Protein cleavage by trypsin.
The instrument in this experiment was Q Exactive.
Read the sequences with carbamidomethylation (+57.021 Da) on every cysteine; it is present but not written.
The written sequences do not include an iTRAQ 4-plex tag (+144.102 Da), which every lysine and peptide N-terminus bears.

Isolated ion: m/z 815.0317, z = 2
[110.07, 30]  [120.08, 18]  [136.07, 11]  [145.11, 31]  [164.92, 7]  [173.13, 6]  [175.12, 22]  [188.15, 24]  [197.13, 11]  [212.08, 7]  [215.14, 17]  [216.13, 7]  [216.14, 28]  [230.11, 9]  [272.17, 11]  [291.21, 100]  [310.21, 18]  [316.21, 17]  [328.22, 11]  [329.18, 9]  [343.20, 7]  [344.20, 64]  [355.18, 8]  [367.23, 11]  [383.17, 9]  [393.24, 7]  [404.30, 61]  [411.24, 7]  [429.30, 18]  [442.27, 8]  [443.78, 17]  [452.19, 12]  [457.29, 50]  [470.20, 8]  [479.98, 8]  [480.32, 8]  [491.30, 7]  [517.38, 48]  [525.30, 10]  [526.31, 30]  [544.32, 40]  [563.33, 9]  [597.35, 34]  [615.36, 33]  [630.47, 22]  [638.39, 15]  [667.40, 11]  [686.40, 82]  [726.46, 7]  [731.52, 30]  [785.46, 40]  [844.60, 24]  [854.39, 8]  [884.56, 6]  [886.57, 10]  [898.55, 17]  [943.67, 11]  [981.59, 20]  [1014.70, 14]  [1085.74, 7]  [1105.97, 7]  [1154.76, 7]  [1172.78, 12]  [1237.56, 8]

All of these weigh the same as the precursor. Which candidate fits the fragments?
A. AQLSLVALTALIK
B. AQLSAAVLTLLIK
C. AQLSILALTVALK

Candidate B. Matched fragment ions of the b and y series: 9 for A, 18 for B and 8 for C.

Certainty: high
Interpreted peaks: 145.11 = cleaved tag, 188.15 = a1, 197.13 = int(LT-18), 215.14 = int(LT), 216.14 = b1, 230.11 = int(SAA), 291.21 = y1, 310.21 = int(LTL-18), 316.21 = a2, 328.22 = int(LTL), 329.18 = int(QLS), 343.20 = int(LSAA), 344.20 = b2, 404.30 = y2, 429.30 = a3, 457.29 = b3, 517.38 = y3, 526.31 = b4-18, 544.32 = b4, 597.35 = b5-18, 615.36 = b5, 630.47 = y4, 686.40 = b6, 731.52 = y5, 785.46 = b7, 844.60 = y6, 898.55 = b8, 943.67 = y7, 981.59 = b9-18, 1014.70 = y8, 1085.74 = y9, 1154.76 = y10-18, 1172.78 = y10